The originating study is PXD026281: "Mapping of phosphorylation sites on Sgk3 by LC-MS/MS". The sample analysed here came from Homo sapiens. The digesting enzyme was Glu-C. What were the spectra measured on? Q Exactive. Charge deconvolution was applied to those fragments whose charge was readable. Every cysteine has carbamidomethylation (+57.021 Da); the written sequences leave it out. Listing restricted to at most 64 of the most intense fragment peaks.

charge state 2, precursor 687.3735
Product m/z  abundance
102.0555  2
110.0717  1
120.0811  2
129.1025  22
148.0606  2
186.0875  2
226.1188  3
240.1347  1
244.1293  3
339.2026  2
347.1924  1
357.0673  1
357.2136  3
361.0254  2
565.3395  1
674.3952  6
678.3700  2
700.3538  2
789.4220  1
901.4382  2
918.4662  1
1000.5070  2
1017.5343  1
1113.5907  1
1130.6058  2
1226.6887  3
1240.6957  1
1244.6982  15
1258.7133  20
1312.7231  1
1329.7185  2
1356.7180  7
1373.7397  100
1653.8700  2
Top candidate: DKLVEDLRTRE [99%]
Modifications: none
Elemental formula: C57H100N18O21
Theoretical neutral mass: 1372.7310 Da
Precursor mass error: +1.0 ppm
Intensity explained: 71%
Bond coverage: 7 of 10
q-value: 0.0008
Taxon: Homo sapiens
Peak annotations:
148.0606 → y1 +E
674.3952 → y5
789.4220 → y6 +D
918.4662 → y7 +E
1017.5343 → y8 +V
1258.7133 → y10 +KL
244.1293 → b2 +DK
357.2136 → b3 +L
700.3538 → b6 +VED
1226.6887 → b10
901.4382 → y7-NH3
1000.5070 → y8-NH3
1113.5907 → y9-NH3
1240.6957 → y10-H2O
226.1188 → b2-H2O
339.2026 → b3-H2O
678.3700 → p-H2O++
1373.7397 → p
102.0555 → immonium E